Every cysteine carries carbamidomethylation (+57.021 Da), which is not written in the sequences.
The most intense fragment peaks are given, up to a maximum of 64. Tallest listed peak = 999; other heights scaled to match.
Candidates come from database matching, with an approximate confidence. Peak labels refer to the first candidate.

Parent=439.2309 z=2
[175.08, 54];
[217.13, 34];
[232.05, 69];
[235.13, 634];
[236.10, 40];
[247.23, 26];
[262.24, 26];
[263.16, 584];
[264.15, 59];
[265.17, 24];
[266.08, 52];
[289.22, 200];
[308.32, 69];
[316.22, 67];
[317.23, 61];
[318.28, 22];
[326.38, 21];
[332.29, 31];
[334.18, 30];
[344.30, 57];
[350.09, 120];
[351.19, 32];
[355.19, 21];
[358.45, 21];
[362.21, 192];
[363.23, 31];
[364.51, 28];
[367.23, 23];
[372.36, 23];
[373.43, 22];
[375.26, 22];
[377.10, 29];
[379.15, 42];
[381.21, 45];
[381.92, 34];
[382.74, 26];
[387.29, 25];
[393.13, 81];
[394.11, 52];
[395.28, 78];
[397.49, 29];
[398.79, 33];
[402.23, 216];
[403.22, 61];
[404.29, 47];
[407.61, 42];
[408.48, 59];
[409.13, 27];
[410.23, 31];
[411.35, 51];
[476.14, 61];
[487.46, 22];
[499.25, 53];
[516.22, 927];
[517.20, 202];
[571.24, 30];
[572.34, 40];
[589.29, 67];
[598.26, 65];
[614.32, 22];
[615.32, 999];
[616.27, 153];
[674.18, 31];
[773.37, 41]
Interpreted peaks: {"175.08": "y1 +R", "289.22": "y2 +N", "402.23": "y3 +I", "516.22": "y4 +N", "615.32": "y5 +V", "263.16": "b2 +DF", "362.21": "b3 +V", "476.14": "b4 +N", "589.29": "b5 +I", "499.25": "y4-NH3", "571.24": "b5-H2O", "572.34": "b5-NH3", "235.13": "a2", "334.18": "a3", "363.23": "b3 13C", "403.22": "y3 13C", "517.20": "y4 13C", "616.27": "y5 13C"}
Peptide candidates:
#1 DFVNINR (99%)
Monoisotopic mass: 876.4454 Da
Intensity explained: 71%
Cleavages seen: 5 of 6
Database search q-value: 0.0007
From protein: GEO09033p1 (BcDNA:LP01642, Q9VYV6)
Organism: Drosophila melanogaster

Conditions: The material is from Drosophila melanogaster. The sample: material: whole larvae; genotype: act-Gal4, Gal80ts > UAS-Ihog-RFP; treatment: RFP-Trap pull-down of Ihog-RFP; time: 18 h transgene expression; extract: RFP-Trap immunoprecipitate. The digest was prepared with trypsin. The mass spectrometer used was LTQ Orbitrap Velos, with CID as the fragmentation method. Fragment masses are of low resolution, good to about 0.5 m/z.